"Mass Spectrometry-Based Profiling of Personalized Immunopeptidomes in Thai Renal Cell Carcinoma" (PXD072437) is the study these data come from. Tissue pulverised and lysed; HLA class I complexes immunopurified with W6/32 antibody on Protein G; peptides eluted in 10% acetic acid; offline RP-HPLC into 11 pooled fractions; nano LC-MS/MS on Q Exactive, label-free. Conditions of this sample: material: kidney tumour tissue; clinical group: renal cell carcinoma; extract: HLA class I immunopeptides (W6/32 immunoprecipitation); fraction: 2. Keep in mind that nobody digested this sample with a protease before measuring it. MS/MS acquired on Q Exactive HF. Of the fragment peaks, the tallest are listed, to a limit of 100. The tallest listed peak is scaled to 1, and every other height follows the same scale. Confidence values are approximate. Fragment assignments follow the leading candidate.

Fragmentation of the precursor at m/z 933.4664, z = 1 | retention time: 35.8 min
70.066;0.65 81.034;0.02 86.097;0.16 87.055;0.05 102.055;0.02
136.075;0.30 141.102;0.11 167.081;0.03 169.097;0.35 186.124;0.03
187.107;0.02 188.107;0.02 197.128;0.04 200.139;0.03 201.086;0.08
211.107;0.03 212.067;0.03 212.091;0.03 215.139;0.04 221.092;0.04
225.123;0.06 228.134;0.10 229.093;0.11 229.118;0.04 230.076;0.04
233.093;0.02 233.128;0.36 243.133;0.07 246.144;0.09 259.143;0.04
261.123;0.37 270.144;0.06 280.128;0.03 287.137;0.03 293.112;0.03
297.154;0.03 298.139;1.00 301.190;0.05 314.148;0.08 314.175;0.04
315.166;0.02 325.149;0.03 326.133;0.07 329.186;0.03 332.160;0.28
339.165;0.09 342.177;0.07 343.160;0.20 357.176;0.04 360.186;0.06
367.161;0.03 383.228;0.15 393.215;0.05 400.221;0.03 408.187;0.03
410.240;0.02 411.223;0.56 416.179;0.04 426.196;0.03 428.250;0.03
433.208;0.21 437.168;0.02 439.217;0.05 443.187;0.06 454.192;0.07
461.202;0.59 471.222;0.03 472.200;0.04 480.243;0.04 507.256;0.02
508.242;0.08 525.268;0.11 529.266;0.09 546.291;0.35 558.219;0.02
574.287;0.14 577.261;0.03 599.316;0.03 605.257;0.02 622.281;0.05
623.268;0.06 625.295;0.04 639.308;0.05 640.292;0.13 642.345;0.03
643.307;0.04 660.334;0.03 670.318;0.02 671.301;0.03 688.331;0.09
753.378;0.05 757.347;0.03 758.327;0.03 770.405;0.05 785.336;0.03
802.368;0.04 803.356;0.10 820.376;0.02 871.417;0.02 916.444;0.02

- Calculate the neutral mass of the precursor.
  Applying (m/z − 1.00728) × 1 yields 932.459 Da.

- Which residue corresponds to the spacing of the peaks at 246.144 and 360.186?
  The distance between the peaks is 114.042, which fits the residue mass of asparagine (N), 114.043.

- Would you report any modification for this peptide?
  No modification to report.

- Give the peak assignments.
  y(2)+: 246.144
y(3)+: 360.186
y(7)+: 770.405
b(2)+: 261.123
b(3)+: 332.160
b(4)+: 461.202
b(5)+: 574.287
b(6)+: 688.331
b(7)+: 802.368
y(2)-H2O+: 228.134
y(3)-H2O+: 342.177
y(7)-NH3+: 753.378
b(4)-H2O+: 443.187
b(6)-H2O+: 670.318
b(6)-NH3+: 671.301
b(7)-NH3+: 785.336
a(2)+: 233.128
a(4)+: 433.208
a(5)+: 546.291
a(6)+: 660.334
precursor-NH3+: 916.444
PAE-H2O internal: 280.128
PAE internal: 298.139
ELN-H2O internal: 339.165
ELN internal: 357.176
PAEL internal: 411.223
ELNN internal: 471.222
PAELN internal: 525.268
PAELNN internal: 639.308
P immonium: 70.066
L/I immonium: 86.097
N immonium: 87.055
E immonium: 102.055
Y immonium: 136.075

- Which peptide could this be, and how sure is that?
  YPAELNNI (very high, 99%)

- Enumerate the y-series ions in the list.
  y2, y3 and y7.

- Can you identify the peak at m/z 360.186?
  Ion: y(3)+. m/z: 360.186. Corresponds to the last 3 residues (NNI), charge 1+.